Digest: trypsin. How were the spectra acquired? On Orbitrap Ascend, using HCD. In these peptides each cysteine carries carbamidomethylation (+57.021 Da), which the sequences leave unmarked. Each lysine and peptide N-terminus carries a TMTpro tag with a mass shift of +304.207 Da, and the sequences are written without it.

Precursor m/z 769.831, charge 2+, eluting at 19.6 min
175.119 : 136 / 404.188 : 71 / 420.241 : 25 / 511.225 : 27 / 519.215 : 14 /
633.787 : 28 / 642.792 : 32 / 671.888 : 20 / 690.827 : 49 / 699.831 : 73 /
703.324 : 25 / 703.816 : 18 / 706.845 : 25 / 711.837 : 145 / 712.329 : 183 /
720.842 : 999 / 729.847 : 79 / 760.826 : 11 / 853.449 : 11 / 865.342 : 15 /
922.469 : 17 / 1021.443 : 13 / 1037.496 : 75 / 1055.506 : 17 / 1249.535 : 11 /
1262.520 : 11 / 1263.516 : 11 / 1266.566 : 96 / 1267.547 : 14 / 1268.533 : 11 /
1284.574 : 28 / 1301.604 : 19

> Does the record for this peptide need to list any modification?
Yes, this peptide carries phosphorylation on S5.

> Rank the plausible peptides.
- DRYNS[+79.9663]DNDR | high

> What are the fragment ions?
175.12 y1+, 404.19 y3+, 420.24 b1+, 511.23 y8-H3PO4++, 519.22 y4+, 633.79 b8-H3PO4++, 720.84 p-H3PO4++, 760.83 p-H2O++, 853.45 b4+, 865.34 y7-H3PO4+, 922.47 b5-H3PO4+, 1021.44 y8-H3PO4+, 1037.50 b6-H3PO4+, 1266.57 b8-H3PO4+

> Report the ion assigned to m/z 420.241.
That peak, m/z 420.241, is b1+: the first residue (D), charge 1+.